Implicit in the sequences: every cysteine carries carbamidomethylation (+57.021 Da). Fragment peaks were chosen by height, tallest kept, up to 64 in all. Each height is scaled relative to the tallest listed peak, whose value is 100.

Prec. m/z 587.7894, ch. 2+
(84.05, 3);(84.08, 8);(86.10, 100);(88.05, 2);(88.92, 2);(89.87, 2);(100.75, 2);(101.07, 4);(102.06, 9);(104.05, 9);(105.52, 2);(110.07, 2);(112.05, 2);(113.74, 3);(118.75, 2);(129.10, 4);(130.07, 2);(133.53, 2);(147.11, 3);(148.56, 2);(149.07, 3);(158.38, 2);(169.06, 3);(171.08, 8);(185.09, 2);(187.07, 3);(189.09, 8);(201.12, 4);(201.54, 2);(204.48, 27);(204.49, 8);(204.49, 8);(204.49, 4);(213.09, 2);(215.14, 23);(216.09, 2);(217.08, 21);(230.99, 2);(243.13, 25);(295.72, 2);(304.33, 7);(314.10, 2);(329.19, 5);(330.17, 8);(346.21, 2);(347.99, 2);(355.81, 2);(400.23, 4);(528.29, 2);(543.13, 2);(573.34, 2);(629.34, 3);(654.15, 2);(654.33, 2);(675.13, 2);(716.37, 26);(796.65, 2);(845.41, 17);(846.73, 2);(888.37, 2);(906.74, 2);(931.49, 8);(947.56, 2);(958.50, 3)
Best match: TDLESTQAGPR
Match confidence: 99%
PTMs: none | Molecular formula: C47H79N15O20 | Monoisotopic mass: 1173.5626 Da | Precursor error: +1.4 ppm | Bonds covered: 7 of 10 | Neutral mass: 1173.564 Da | Order not fixed by the main ion series: T1-D2, G9-R11
Fragment assignments: E-H2O immonium = 84.05, L/I immonium = 86.10, Q immonium = 101.07, E immonium = 102.06, a2+ = 189.09, internal LE-CO = 215.14, b2+ = 217.08, internal LE = 243.13, y3+ = 329.19, b3+ = 330.17, y4+ = 400.23, y5+ = 528.29, y6+ = 629.34, y7+ = 716.37, y8+ = 845.41, y9+ = 958.50

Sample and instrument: The sample was digested using trypsin. Data were collected on Q Exactive.